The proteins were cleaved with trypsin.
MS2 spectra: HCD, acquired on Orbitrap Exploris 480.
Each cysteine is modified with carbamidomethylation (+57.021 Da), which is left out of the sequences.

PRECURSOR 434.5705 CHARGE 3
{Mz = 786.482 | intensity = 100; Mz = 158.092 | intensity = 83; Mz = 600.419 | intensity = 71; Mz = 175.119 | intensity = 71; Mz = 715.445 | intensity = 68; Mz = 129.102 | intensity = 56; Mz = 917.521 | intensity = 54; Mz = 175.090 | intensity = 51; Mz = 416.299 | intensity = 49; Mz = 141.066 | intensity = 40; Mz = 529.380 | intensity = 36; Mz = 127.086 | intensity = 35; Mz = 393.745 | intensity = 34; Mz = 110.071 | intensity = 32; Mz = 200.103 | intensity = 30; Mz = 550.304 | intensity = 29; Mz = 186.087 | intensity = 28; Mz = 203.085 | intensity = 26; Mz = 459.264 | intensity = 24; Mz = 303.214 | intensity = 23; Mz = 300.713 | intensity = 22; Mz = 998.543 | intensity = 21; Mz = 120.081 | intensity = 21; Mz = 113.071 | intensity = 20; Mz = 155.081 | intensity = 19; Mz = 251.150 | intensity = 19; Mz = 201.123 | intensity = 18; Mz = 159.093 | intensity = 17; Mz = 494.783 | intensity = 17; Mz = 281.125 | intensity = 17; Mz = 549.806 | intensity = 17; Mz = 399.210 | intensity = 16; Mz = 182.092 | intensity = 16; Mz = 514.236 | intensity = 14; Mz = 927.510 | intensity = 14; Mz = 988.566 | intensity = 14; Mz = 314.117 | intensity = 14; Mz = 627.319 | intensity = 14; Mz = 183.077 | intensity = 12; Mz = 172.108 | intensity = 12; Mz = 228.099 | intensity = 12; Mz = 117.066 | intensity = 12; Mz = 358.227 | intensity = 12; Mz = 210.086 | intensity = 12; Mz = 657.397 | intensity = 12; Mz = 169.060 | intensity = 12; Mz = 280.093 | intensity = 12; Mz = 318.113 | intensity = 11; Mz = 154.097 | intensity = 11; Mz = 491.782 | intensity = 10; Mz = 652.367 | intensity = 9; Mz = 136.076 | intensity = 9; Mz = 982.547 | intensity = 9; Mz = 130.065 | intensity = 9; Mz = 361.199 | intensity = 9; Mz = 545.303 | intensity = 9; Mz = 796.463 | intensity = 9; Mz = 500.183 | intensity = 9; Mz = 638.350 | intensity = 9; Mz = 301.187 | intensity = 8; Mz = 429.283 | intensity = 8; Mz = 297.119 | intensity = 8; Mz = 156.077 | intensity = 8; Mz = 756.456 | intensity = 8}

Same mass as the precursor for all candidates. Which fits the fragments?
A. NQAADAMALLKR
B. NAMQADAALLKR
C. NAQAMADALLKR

Answer: C (NAQAMADALLKR). Number of matched b and y ions: 10 for A, 9 for B and 15 for C.

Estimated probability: 99%
Fragment annotation:
| m/z | ion |
|---|---|
| 786.48 | y7 |
| 158.09 | a2 |
| 600.42 | y5 |
| 175.12 | y1 |
| 715.45 | y6 |
| 917.52 | y8 |
| 175.09 | int. AM-CO |
| 416.30 | y3 |
| 529.38 | y4 |
| 393.75 | y7^2+ |
| 200.10 | int. AQ |
| 550.30 | y10-NH3^2+ |
| 186.09 | b2 |
| 203.09 | int. AM |
| 459.26 | y8^2+ |
| 303.21 | y2 |
| 300.71 | y5^2+ |
| 494.78 | y9^2+ |
| 549.81 | y10-H2O^2+ |
| 988.57 | y9 |
| 172.11 | int. AQ-CO |
| 358.23 | y6^2+ |
| 169.06 | b2-NH3 |
| 318.11 | int. MAD |
| 297.12 | b3-NH3 |
Probably mixed in: VEGEIKVPEVDIKGPK (4+), giving y3 301.19, y4 429.28, y6 657.40, y7 756.46